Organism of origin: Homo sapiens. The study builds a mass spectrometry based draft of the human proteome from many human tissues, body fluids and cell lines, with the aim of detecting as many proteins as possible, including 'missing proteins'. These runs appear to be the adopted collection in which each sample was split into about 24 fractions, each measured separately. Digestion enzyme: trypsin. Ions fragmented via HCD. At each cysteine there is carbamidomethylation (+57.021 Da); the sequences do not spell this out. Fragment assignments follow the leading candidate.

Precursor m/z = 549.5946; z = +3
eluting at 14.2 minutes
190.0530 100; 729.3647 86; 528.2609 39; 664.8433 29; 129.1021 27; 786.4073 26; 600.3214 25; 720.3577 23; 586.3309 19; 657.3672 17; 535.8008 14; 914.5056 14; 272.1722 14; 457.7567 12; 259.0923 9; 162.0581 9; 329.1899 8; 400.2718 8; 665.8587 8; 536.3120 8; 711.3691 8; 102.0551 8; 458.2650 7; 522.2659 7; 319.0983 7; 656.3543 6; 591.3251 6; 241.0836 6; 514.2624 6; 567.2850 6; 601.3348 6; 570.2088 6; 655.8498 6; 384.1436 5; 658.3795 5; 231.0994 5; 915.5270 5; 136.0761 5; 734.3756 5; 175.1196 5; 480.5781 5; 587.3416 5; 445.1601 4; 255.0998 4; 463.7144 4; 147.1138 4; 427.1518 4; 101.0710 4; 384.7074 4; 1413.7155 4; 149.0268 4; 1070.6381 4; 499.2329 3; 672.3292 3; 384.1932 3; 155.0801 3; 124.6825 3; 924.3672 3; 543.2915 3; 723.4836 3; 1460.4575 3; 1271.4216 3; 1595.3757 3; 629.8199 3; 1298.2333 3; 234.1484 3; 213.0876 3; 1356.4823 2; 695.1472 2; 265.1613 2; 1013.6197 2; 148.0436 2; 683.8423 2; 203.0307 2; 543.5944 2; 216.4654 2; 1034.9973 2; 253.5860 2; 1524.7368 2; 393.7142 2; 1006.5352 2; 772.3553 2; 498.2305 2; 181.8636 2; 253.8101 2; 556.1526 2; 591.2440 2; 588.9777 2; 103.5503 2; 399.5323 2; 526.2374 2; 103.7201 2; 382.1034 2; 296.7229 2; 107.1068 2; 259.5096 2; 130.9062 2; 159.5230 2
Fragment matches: 175.12 (y1) | 272.17 (y2) | 265.16 (y4(2+)) | 586.33 (y5) | 657.37 (y6) | 329.19 (y6(2+)) | 786.41 (y7) | 914.51 (y8) | 457.76 (y8(2+)) | 535.80 (y10(2+)) | 600.32 (y11(2+)) | 664.84 (y12(2+)) | 729.36 (y13(2+)) | 190.05 (b1) | 319.10 (b2) | 384.71 (y7-H2O(2+)) | 720.36 (y13-H2O(2+)) | 255.10 (b2-CH4SO) | 162.06 (a1) | 528.26 (prec-CH4SO(3+)) | 543.59 (prec-H2O(3+)) | 231.10 (int(EE-CO)) | 241.08 (int(EE-H2O)) | 259.09 (int(EE)) | 445.16 (int(EEEG)) | 102.06 (E immonium)
Likeliest peptide: [Acetyl]-M[Oxidation]EEEGVKEAGEKPR
Assignment confidence: almost certain, 99%
PTMs: acetylation on the N-terminus and oxidation on M1
Chemical formula: C67H111N19O27S
Share of listed intensity explained: 63%
Bonds covered: 11 of 13
From protein: Pleckstrin homology domain-containing family O member 2 (PLEKHO2, Q8TD55)
Species: Homo sapiens
Observed mass: 1645.762 Da